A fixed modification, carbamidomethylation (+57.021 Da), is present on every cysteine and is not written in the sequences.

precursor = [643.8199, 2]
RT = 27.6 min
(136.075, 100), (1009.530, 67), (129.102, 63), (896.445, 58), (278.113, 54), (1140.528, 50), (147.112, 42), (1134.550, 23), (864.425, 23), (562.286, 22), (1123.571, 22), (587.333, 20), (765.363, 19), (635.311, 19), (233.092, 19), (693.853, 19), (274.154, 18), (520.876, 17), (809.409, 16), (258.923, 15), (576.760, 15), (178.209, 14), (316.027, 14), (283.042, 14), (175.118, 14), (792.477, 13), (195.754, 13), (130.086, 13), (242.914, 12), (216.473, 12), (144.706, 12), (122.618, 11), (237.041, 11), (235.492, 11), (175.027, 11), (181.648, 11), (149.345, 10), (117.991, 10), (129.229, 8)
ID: YNLSTREFEK (99%)
Formula: C57H87N15O19
Matched intensity: 60%
Measured neutral mass: 1285.625 Da
Order not fixed by the main ion series: T5-E7, F8-E9
Labelled peaks: 136.075 (imm Y), 1009.530 (y8), 129.102 (y1-H2O), 896.445 (y7), 278.113 (b2), 1140.528 (b9), 147.112 (y1), 864.425 (b7), 562.286 (y9²⁺), 1123.571 (y9), 635.311 (p-NH3²⁺), 809.409 (y6), 130.086 (y1-NH3)

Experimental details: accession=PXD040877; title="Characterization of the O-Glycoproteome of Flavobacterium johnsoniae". The sample under study is from Flavobacterium johnsoniae UW101. Sample conditions: strain: UW101; extract: SDS-PAGE gel bands, trypsin digest. Protease for the digest: trypsin. Analysis was carried out on Orbitrap Fusion Lumos.